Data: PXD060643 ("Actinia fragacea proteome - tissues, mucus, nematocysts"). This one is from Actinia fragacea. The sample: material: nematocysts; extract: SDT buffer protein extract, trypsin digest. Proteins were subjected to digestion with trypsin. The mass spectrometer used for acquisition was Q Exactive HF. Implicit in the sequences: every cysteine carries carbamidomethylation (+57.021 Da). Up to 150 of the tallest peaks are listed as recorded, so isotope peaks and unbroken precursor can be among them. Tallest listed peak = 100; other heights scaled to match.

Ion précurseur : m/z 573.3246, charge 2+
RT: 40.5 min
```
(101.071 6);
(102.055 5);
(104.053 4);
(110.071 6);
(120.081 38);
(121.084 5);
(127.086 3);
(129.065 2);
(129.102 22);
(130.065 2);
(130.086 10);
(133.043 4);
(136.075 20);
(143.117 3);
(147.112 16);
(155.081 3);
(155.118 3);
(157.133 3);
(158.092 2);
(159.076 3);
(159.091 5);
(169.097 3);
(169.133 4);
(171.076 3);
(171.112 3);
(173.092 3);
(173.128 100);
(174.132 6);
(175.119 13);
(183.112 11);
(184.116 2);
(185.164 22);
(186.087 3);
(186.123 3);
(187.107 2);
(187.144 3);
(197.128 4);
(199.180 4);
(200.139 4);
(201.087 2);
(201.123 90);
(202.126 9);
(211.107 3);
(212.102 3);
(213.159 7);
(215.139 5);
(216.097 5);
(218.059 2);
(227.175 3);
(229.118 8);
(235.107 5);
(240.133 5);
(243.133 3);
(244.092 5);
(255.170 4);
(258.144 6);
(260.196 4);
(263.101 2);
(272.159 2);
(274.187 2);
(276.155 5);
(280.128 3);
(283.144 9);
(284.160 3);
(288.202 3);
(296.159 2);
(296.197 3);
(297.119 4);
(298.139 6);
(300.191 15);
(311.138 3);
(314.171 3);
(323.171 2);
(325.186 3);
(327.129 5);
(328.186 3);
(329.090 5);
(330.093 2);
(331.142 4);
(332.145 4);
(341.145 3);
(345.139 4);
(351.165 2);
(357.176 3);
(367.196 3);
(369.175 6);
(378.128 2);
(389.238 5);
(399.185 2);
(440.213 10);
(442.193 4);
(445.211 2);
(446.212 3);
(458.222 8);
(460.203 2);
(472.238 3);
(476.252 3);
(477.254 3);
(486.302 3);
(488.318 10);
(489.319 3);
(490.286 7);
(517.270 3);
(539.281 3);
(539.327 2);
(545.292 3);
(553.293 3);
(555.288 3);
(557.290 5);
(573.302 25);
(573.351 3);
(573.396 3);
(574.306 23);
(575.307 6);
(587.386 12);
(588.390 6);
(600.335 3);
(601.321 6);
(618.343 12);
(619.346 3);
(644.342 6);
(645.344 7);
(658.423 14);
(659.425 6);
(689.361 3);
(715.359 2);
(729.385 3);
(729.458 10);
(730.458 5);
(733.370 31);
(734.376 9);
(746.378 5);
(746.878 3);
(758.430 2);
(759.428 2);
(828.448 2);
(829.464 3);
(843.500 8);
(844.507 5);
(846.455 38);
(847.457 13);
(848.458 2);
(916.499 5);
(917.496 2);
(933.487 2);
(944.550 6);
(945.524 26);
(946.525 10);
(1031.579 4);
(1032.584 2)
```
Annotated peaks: 147.112 [y1], 276.155 [y2], 389.238 [y3], 490.286 [y4], 618.343 [y5], 733.370 [y6], 846.455 [y7], 945.524 [y8], 201.123 [b2], 300.191 [b3], 129.102 [y1-H2O], 130.086 [y1-NH3], 258.144 [y2-H2O], 600.335 [y5-H2O], 601.321 [y5-NH3], 715.359 [y6-H2O], 828.448 [y7-H2O], 183.112 [b2-H2O], 173.128 [a2], 185.164 [int. LV-CO], 187.144 [int. TI-CO], 197.128 [int. TI-H2O], 213.159 [int. LV], 215.139 [int. TI], 216.097 [int. DQ-CO], 229.118 [int. ID], 243.133 [int. IE], 244.092 [int. DQ], 327.129 [int. DQT-H2O], 328.186 [int. VID], 345.139 [int. DQT], 357.176 [int. IDQ], 458.222 [int. IDQT], 472.238 [int. QTIE], 101.071 [Imm-Q], 102.055 [Imm-E], 174.132 [a2 isotope], 184.116 [b2-H2O isotope], 202.126 [b2 isotope], 619.346 [y5 isotope], 734.376 [y6 isotope], 847.457 [y7 isotope], 848.458 [y7 2nd isotope], 946.525 [y8 isotope]
Call: SLVIDQTIEK, probability 99%
Modifications: none | Error: +0.6 ppm | Matched intensity: 52% | Cleavages seen: 8 of 9 | Protein: Protein numb homolog (LOC116288116, A0A6P8HDJ3) | Residues: 95-104 | Measured neutral mass: 1144.635 Da | Residues the ladder does not order: S1-L2
Another precursor seems to contribute: LSTNAAVTVLR (2+, m/z 572.84): 175.119 [y1], 288.202 [y2], 488.318 [y4], 587.386 [y5], 658.423 [y6], 729.458 [y7], 843.500 [y8], 944.550 [y9], 1031.579 [y10]